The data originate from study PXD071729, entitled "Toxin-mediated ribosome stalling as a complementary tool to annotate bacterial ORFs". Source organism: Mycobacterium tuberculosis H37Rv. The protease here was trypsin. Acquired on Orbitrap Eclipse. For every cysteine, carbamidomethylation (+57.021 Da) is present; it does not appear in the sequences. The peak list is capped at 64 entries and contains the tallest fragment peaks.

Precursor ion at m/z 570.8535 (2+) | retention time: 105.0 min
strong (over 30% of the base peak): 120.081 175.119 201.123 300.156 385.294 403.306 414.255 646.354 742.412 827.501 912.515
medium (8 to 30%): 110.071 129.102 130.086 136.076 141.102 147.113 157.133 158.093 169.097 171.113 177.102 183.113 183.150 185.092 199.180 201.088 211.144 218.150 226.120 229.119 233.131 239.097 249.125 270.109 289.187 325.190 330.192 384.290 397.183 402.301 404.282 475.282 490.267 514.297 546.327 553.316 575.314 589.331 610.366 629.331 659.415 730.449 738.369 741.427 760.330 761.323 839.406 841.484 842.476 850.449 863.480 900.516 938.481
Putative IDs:
  LSLPAIATGVAK: very strong
Modified residues: none | Formula: C52H93N13O15 | Precursor mass error: +0.9 ppm | Matched intensity: 25% | Backbone bonds with an ion: 8 of 11 | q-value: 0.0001 | Protein: Probable acyl-CoA dehydrogenase FadE10 (fadE10, P9WQF7) | Organism: Mycobacterium tuberculosis | Order not fixed by the main ion series: L1-S2, T8-V10
Fragment matches: 147.113 (y1), 218.150 (y2), 475.282 (y5), 546.327 (y6), 659.415 (y7), 730.449 (y8), 827.501 (y9), 414.255 (y9(2+)), 201.123 (b2), 129.102 (y1-H2O), 130.086 (y1-NH3), 183.113 (b2-H2O)
Further peaks fit a co-eluting peptide: TGHTTFDVGFANTAAAK (3+, m/z 570.28): 289.187 (y3), 397.183 (b4), 575.314 (y6), 646.354 (y7), 760.330 (b7), 850.449 (y9)